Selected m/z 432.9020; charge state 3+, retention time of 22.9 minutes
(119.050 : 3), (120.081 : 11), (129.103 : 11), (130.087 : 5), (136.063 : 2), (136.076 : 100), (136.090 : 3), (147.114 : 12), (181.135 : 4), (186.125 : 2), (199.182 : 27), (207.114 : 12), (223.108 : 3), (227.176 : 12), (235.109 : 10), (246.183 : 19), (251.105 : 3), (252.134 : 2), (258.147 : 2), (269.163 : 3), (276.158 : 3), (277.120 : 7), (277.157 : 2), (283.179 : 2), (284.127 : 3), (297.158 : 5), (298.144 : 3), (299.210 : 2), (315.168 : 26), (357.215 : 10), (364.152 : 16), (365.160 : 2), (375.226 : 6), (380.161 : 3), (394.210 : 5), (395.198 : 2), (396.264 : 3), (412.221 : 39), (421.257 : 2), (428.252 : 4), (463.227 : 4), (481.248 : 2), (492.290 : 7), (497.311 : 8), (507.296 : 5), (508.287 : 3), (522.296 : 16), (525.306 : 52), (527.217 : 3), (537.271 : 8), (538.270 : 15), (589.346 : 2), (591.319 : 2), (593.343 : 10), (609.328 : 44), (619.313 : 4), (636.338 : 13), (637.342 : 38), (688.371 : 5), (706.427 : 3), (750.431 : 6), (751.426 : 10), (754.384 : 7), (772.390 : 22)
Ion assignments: 147.114 y1 +K | 246.183 y2 +V | 375.226 y3 +E | 522.296 y4 +F | 609.328 y5 +S | 772.390 y6 +Y | 186.125 b2 +KG | 315.168 b3 +E | 412.221 b4 +P | 525.306 b5 +L | 688.371 b6 +Y | 129.103 y1-H2O | 130.087 y1-NH3 | 357.215 y3-H2O | 591.319 y5-H2O | 754.384 y6-H2O | 297.158 b3-H2O | 298.144 b3-NH3 | 394.210 b4-H2O | 395.198 b4-NH3 | 507.296 b5-H2O | 497.311 a5 | 207.114 internal SF-CO | 223.108 internal YS-CO | 235.109 internal SF | 251.105 internal YS | 277.120 internal FE | 277.157 internal LY | 284.127 internal GEP | 364.152 internal SFE | 527.217 internal YSFE | 120.081 imm F | 136.076 imm Y
Shortlist:
1. KGEPLYSFEVK, probability 99%
Modifications: none
Molecular formula: C61H93N13O18
Share of listed intensity explained: 70%
Bonds covered: 9 of 10
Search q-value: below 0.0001
Measured neutral mass: 1295.684 Da
Order not fixed by the main ion series: K1-G2

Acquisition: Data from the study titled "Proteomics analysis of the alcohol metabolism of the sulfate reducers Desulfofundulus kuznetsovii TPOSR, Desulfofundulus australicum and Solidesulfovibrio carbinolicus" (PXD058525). Conditions of this sample: material: cells; genotype: wild type; treatment: electron donor: ethanol; dose: 20 mM; medium: sulfate basal medium with cobalt and vitamin B12; time: mid-exponential phase. The digesting enzyme was trypsin. The mass spectrometer used was Orbitrap Exploris 480, with HCD as the fragmentation method.